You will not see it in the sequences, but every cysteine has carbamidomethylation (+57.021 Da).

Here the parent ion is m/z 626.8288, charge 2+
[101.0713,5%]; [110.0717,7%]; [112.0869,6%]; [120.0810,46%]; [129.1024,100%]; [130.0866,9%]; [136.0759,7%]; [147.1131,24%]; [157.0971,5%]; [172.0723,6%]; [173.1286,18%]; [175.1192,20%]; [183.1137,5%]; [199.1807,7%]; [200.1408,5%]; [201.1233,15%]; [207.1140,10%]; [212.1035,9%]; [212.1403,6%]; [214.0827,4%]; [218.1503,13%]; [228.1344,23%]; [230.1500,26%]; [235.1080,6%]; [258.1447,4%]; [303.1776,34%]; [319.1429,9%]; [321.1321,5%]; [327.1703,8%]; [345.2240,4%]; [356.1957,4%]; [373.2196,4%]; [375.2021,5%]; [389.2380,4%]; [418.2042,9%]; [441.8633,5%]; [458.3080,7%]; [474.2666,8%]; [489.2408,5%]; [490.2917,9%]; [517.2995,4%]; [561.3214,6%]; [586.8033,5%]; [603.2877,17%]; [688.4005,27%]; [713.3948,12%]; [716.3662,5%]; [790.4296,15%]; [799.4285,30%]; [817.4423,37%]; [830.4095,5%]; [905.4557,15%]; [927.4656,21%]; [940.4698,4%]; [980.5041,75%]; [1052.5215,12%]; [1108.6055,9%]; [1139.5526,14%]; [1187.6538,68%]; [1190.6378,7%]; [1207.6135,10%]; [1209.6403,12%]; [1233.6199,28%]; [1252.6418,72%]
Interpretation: [+43.0058]-TKYETELGLR
ID confidence: 80%
Precursor neutral mass: 1251.643 Da
Fragment ions:
imm. R-NH3 112.09
imm. Y 136.08
y1 175.12
y3 345.22
b3-H2O 418.20
y4 458.31
y6 688.40
y7-H2O 799.43
y7 817.44
y8 980.50
y9 1108.61

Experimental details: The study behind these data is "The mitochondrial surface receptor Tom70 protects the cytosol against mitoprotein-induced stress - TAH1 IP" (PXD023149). Species sampled: Saccharomyces cerevisiae. Conditions of this sample: material: cell lysate; extract: GFP-Trap immunoprecipitate. Protein digestion was performed with trypsin. The data come from Q Exactive HF. Processing: isotope clusters collapsed and converted to charge 1; other peaks left as measured.